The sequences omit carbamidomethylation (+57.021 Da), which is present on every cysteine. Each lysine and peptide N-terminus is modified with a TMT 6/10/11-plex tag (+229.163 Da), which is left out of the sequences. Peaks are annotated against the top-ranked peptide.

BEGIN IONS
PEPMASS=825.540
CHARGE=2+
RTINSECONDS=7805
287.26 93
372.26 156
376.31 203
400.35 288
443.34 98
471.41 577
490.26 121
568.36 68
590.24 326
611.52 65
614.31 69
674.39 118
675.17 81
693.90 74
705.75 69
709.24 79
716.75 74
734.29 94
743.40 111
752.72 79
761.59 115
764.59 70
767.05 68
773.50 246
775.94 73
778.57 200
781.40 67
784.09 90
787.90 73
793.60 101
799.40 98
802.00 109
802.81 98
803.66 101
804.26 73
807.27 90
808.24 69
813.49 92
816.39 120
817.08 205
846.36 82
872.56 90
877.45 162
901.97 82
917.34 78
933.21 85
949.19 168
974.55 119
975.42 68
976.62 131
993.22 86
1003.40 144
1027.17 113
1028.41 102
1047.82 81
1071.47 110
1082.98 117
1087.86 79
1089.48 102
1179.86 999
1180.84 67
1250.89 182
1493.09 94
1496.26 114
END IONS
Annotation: 376.31 (y1), 490.26 (y2), 674.39 (y4), 773.50 (y5), 872.56 (y6), 1082.98 (y8), 1179.86 (y9), 590.24 (y9^2), 1250.89 (y10), 287.26 (b1), 400.35 (b2), 471.41 (b3), 568.36 (b4), 778.57 (b6), 877.45 (b7), 976.62 (b8), 1047.82 (b9), 372.26 (a2), 443.34 (a3), 816.39 (p-18^2), 1180.84 (y9 iso1)
Candidate sequences: {"GLAPPLVVALNK": 0.99}
Formula: C72[13C]8H138N16[15N]2O18
Matched intensity: 53%
Cleavages seen: 10 of 11
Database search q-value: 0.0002
Protein match: Translational elongation factor EF-1 alpha (PAPYR_4415, A0ABQ8UQ44)
Position in protein: 461-472
Protein's organism: Paratrimastix pyriformis
Precursor neutral mass: 1649.065 Da
Stretches of unproven order: P5-L6

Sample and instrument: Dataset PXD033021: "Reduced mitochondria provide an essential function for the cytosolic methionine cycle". The sample under study is from Paratrimastix pyriformis. Sample conditions: material: cells; tmt channels: differential centrifugation subcellular fractions (LOPIT). Proteins were digested with trypsin. Mass spectrometer Orbitrap Fusion, fragmentation CID. Fragment masses are of low resolution, good to about 0.5 m/z.